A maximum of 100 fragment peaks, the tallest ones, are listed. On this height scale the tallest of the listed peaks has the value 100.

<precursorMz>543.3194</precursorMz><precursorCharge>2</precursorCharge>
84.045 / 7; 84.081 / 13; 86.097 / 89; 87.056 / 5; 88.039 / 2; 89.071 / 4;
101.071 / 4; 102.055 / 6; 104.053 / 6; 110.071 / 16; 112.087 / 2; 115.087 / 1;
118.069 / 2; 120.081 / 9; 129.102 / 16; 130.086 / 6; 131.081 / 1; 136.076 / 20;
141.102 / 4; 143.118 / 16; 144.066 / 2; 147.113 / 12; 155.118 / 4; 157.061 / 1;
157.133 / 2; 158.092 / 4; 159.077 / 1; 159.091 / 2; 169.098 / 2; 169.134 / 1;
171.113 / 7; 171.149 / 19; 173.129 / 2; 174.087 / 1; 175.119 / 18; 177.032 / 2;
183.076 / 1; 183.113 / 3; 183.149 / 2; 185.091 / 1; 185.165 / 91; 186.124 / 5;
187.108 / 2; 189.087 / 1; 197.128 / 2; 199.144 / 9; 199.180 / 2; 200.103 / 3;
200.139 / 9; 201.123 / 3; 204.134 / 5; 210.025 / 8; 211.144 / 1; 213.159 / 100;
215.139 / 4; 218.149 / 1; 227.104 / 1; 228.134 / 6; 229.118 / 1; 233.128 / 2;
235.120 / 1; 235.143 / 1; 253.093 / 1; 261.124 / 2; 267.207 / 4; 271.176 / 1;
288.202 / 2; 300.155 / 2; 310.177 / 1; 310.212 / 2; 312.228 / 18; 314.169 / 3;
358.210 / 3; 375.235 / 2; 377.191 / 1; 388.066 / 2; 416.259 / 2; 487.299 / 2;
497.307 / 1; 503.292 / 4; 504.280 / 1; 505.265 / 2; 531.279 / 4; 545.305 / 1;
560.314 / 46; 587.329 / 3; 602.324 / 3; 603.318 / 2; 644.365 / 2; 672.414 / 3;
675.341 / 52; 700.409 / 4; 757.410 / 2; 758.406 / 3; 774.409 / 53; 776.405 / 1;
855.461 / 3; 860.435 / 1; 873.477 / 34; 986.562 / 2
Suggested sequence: VLVVDGGASLR
How sure: 99%
Lower-ranked matches: none close
PTMs: none
Formula: C47H84N14O15
Calculated monoisotopic mass: 1084.6241 Da
Error: +0.2 ppm
Explained intensity: 67%
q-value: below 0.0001
Residues whose order the peaks leave open: G7-A8
Matched peaks: 175.119 [y1], 288.202 [y2], 375.235 [y3], 503.292 [y5], 560.314 [y6], 675.341 [y7], 774.409 [y8], 873.477 [y9], 986.562 [y10], 213.159 [b2], 312.228 [b3], 158.092 [y1-NH3], 271.176 [y2-NH3], 358.210 [y3-NH3], 855.461 [y9-H2O], 185.165 [a2], 131.081 [AS-CO internal], 159.077 [AS internal], 171.149 [VV-CO internal], 173.129 [SL-CO internal], 183.113 [SL-H2O internal], 199.144 [VV internal], 201.123 [SL internal], 314.169 [VVD internal], 86.097 [Imm-L/I], 88.039 [Imm-D], 112.087 [Imm-R-NH3]

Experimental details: In terms of species, the sample is from Glycine max. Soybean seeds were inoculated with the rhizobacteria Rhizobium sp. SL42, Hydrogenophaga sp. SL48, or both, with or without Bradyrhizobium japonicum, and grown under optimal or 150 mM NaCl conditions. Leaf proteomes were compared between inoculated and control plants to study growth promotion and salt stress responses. Proteins were digested with trypsin. Instrument used: Q Exactive HF.